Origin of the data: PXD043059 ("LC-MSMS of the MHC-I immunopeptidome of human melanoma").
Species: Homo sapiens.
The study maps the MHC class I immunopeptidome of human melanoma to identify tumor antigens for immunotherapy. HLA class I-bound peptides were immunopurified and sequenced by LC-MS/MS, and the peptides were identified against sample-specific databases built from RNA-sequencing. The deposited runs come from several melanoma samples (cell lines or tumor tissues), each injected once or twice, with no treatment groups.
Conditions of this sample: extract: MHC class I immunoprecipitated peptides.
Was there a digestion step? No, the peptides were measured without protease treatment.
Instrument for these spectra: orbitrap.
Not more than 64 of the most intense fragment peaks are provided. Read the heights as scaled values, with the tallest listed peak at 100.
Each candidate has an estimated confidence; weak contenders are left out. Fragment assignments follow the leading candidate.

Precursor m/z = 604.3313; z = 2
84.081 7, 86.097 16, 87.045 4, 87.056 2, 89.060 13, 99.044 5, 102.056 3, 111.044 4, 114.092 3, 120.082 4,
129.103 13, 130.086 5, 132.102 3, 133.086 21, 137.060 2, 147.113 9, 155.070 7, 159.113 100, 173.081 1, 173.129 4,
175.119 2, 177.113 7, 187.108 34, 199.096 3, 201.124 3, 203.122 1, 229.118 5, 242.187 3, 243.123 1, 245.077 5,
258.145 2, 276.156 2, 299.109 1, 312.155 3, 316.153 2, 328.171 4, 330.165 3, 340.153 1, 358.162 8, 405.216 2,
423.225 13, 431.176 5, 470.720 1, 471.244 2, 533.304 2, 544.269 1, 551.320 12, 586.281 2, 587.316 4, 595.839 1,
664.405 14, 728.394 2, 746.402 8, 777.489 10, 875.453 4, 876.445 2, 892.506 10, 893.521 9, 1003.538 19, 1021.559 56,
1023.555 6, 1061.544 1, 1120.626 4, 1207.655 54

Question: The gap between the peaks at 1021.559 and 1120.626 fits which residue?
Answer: The gap is 99.067, which matches valine (V), residue mass 99.068.

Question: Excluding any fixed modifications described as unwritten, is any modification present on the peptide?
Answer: None to report.

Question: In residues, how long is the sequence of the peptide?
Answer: 10 residues long.

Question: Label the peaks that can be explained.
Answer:
147.113 → y1
276.156 → y2
423.225 → y3
551.320 → y4
664.405 → y5
777.489 → y6
1021.559 → y8
1120.626 → y9
187.108 → b2
316.153 → b3
431.176 → b4
129.103 → y1-H2O
130.086 → y1-NH3
258.145 → y2-H2O
405.216 → y3-H2O
159.113 → a2
1207.655 → precursor
201.124 → internal-VE-CO
229.118 → internal-VE
242.187 → internal-LK
245.077 → internal-ED
340.153 → internal-EDL-H2O
358.162 → internal-EDL
471.244 → internal-EDLL
84.081 → immonium K-NH3
86.097 → immonium L/I
102.056 → immonium E
120.082 → immonium F

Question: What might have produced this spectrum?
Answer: SVEDLLKFEK - 99%

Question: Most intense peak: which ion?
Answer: m/z 159.113 is identified as a2, representing the first 2 residues (SV), charge 1+, minus CO.